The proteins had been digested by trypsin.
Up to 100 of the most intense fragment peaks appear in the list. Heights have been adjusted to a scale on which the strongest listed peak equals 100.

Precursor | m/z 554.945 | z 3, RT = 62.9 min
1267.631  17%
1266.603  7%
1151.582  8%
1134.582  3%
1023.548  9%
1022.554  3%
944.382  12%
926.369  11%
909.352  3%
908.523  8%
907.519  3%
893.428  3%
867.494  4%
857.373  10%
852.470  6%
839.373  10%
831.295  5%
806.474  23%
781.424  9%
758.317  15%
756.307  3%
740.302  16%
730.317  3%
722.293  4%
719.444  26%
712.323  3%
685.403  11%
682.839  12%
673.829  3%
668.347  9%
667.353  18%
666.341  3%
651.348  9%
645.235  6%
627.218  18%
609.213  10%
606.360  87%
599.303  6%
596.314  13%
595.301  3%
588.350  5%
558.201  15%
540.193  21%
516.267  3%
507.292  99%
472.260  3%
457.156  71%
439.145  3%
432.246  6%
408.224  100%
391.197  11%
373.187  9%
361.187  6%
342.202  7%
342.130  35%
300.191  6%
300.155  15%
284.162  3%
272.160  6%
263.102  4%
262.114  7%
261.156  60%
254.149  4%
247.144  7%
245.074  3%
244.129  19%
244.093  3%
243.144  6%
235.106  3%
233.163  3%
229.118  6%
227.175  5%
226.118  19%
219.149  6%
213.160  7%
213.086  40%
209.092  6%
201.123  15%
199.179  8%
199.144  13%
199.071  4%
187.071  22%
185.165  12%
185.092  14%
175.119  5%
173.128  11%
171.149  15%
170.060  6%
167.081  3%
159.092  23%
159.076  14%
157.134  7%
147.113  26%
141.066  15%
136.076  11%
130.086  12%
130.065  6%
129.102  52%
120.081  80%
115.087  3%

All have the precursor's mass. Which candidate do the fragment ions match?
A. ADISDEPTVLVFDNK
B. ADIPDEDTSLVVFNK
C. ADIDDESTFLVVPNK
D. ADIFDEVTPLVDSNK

Choose B, ADIPDEDTSLVVFNK.

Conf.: very strong
Peak labels: 120.081: imm F, 129.102: y1-H2O, 130.086: y1-NH3, 147.113: y1, 159.076: a2, 171.149: VV-CO internal, 173.128: SL-CO internal, 185.092: PD-CO internal, 185.165: LV-CO internal, 187.071: b2, 199.144: VV internal, 201.123: SL internal, 213.086: PD internal, 213.160: LV internal, 219.149: VF-CO internal, 229.118: DI internal, 243.144: y2-H2O, 244.129: y2-NH3, 245.074: DE internal, 247.144: VF internal, 254.149: y4++, 261.156: y2, 272.160: a3, 300.155: b3, 300.191: SLV internal, 342.130: PDE internal, 361.187: VFN internal, 391.197: y3-NH3, 408.224: y3, 457.156: PDED internal, 507.292: y4, 558.201: PDEDT internal, 606.360: y5, 645.235: PDEDTS internal, 673.829: y12-NH3++, 719.444: y6, 756.307: b7, 806.474: y7, 907.519: y8, 926.369: b9-H2O, 944.382: b9, 1022.554: y9, 1151.582: y10